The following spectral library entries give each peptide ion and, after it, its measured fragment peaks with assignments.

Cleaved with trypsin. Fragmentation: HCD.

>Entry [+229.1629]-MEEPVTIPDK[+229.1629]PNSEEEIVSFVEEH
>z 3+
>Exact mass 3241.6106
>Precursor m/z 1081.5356
Mass, Relative intensity, Annotation
110.071, 54, Imm-H
120.080, 17, Imm-F
156.076, 100, y1
207.112, 4, internal SF-CO
221.102, 5, 
230.169, 38, intact tag
235.107, 6, internal SF
249.097, 14, 
259.091, 4, internal EE
267.107, 26, y2-H2O
280.164, 7, internal PVT-H2O
285.118, 16, y2
298.175, 5, internal PVT
333.213, 6, a1
334.174, 4, internal VSF
361.209, 12, b1
376.273, 4, 
396.149, 13, y3-H2O
414.160, 12, y3
449.729, 4, 
462.256, 5, a2
490.250, 20, b2
513.227, 7, y4
570.341, 7, internal PDK[+229.1629]
591.297, 13, a3
619.292, 50, b3
628.300, 6, 
660.293, 4, y5
686.257, 5, internal PNSEEE
716.344, 9, b4
747.326, 8, y6
787.416, 7, a5
799.941, 14, b10++
815.411, 20, b5
872.424, 4, 
888.462, 4, a6
898.448, 17, b6-H2O
905.988, 5, 
916.458, 33, b6
1001.547, 5, a7
1011.531, 12, b7-H2O
1014.027, 8, 
1029.542, 25, b7
1043.514, 6, 
1078.047, 6, b15++
1078.547, 10, b15++ isotope
1126.547, 4, 
1128.569, 6, 
1129.072, 10, 
1134.063, 5, b16-NH3++
1142.567, 22, b16++
1143.068, 52, b16++ isotope
1185.611, 4, 
1199.110, 8, b17++
1199.610, 21, b17++ isotope
1241.621, 15, b9
1249.145, 9, 
1255.587, 13, 
1283.160, 4, b19-H2O++
1283.656, 14, b19-NH3++
1292.659, 7, 
1368.674, 9, y22-NH3++
1467.742, 5, 
1536.762, 4, 
Chance of being right: 99%

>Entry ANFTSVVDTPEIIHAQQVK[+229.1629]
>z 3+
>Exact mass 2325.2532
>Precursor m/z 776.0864
Mass, Relative intensity, Annotation
110.070, 39, Imm-H
120.080, 69, Imm-F
141.065, 20, 
158.091, 10, a2
159.112, 20, internal SV-CO
167.080, 9, 
169.059, 30, b2-NH3
171.075, 10, internal TS-H2O
175.118, 12, 
186.086, 99, b2
187.106, 15, internal SV
189.086, 9, internal TS
199.106, 19, internal TP
209.102, 19, internal HA
215.101, 10, internal VD
217.081, 8, internal DT
221.127, 9, internal FT-CO
227.101, 59, internal PE
230.169, 90, intact tag
231.111, 9, internal FT-H2O
234.122, 12, internal NF-CO
249.122, 14, internal FT
251.149, 9, internal IH
262.117, 8, internal NF
270.143, 13, 
288.132, 12, 
300.132, 13, 
316.148, 11, internal VDT
318.143, 15, 
328.147, 12, internal TPE
333.153, 17, b3
340.184, 43, internal PEI
376.273, 81, y1
417.175, 9, b4-NH3
443.175, 12, internal DTPE
447.310, 11, 
453.268, 10, internal PEII
468.184, 9, 
470.279, 32, y6++
475.341, 34, y2
487.267, 7, 
500.299, 15, 
539.334, 8, 
546.377, 9, 
564.285, 8, 
571.335, 13, 
603.398, 40, y3
661.361, 9, internal PEIIHA
696.410, 21, y10++
699.393, 19, 
714.427, 17, y4-NH3
731.456, 58, y4
749.424, 9, 
765.502, 9, 
788.392, 21, 
802.492, 100, y5
901.478, 7, 
939.549, 84, y6
967.559, 10, 
1014.562, 10, 
1052.632, 29, y7
1330.616, 8, 
1391.807, 11, y10
1395.770, 10, 
Chance of being right: 99%

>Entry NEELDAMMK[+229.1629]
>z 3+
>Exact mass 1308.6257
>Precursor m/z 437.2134
Mass, Relative intensity, Annotation
141.065, 2, 
157.060, 2, 
159.076, 2, internal DA-CO
170.080, 2, 
172.096, 2, 
181.060, 3, 
185.055, 3, 
187.070, 3, internal DA
187.089, 3, 
197.127, 5, 
198.075, 4, 
199.070, 5, 
200.102, 2, 
215.138, 4, 
216.097, 13, a2
225.122, 3, 
226.081, 7, b2-H2O
226.953, 2, 
227.065, 6, b2-NH3
229.117, 5, internal LD
230.159, 6, 
230.169, 18, intact tag
241.081, 3, internal EE-H2O
244.091, 25, b2
254.160, 2, y2++
256.148, 23, 
259.091, 2, internal EE
270.107, 4, 
289.170, 3, 
314.096, 4, 
331.252, 3, 
338.097, 2, 
339.080, 5, 
340.148, 8, internal ELD-H2O
354.165, 3, 
355.122, 4, b3-H2O
356.106, 6, b3-NH3
358.159, 3, internal ELD
359.247, 2, y1-NH3
368.143, 2, 
373.133, 22, b3
375.270, 5, 
376.273, 100, y1
382.159, 3, 
386.258, 3, 
399.149, 5, 
411.149, 3, 
423.185, 3, 
430.154, 3, 
450.195, 2, 
451.180, 2, 
469.189, 3, b4-NH3
486.217, 2, b4
497.184, 3, 
506.309, 5, 
507.313, 91, y2
525.177, 2, 
542.169, 2, 
566.206, 2, 
567.190, 3, 
584.217, 2, b5-NH3
601.242, 4, b5
638.351, 7, y3
672.280, 2, b6
Chance of being right: 99%

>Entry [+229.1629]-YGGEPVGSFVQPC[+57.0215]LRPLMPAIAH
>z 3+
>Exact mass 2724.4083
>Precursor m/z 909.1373
Mass, Relative intensity, Annotation
110.071, 65, Imm-H
120.080, 31, Imm-F
156.076, 100, y1
169.096, 6, internal PA
169.132, 5, 
176.158, 4, 
209.102, 11, y2-H2O
227.113, 28, y2
230.169, 50, intact tag
315.257, 5, 
343.252, 9, 
365.237, 4, a1
367.187, 5, 
376.273, 7, 
377.236, 13, 
393.231, 7, b1
433.295, 4, 
450.253, 4, b2
480.310, 4, 
490.319, 14, 
507.273, 7, b3
510.246, 7, 
577.347, 4, 
605.328, 5, 
608.320, 15, a4
636.315, 48, b4
676.397, 5, 
689.360, 5, 
733.368, 6, b5
760.396, 7, 
832.434, 11, b6
859.463, 5, 
886.500, 8, 
889.454, 7, b7
892.469, 5, 
916.484, 5, 
939.478, 4, 
948.492, 4, a8
958.475, 9, b8-H2O
960.559, 9, 
976.486, 13, b8
1008.542, 4, 
1030.547, 4, 
1036.538, 5, y19-H2O++
1044.543, 4, 
1059.630, 4, 
1095.558, 5, a9
1096.567, 9, 
1110.065, 7, y20++
1121.626, 4, 
1122.631, 4, 
1123.548, 7, b9
1126.623, 5, 
1180.113, 14, 
1194.110, 13, 
1222.623, 5, b10
1236.656, 8, 
1242.671, 5, 
1250.659, 5, 
1350.680, 6, b11
1351.684, 8, b11 isotope
1375.725, 7, y12
1376.727, 10, y12 isotope
1476.770, 4, 
Chance of being right: 99%